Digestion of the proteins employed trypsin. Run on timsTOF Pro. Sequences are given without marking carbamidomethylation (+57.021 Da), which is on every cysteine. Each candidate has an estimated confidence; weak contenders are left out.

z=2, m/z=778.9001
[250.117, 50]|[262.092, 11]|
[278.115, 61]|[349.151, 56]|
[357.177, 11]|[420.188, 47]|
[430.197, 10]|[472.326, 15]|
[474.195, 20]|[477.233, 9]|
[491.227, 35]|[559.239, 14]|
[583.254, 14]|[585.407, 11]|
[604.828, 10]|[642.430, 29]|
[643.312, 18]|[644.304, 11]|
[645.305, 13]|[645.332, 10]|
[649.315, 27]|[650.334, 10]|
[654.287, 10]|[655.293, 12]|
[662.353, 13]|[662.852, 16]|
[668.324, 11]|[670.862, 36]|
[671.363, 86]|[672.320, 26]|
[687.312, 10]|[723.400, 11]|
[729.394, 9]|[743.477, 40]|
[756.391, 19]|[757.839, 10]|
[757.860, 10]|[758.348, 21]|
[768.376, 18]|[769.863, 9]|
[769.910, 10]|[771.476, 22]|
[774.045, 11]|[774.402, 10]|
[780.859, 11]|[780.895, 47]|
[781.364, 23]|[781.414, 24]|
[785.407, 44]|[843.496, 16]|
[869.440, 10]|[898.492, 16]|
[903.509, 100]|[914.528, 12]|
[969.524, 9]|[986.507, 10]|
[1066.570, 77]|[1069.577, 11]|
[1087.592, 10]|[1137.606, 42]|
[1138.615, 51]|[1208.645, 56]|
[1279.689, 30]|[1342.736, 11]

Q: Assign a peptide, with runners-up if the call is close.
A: NYAAAYCTGLLLAR - confident

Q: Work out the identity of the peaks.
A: y4 = 472.326 | y5 = 585.407 | y6 = 642.430 | y7 = 743.477 | y8 = 903.509 | y9 = 1066.570 | y10 = 1137.606 | y11 = 1208.645 | y11++ = 604.828 | y12 = 1279.689 | b2 = 278.115 | b3 = 349.151 | b4 = 420.188 | b5 = 491.227 | b6 = 654.287 | b5-NH3 = 474.195 | a2 = 250.117 | y10 13C = 1138.615

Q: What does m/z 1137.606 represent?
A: At m/z 1137.606: y10, corresponding to the last 10 residues (AYCTGLLLAR), charge 1+.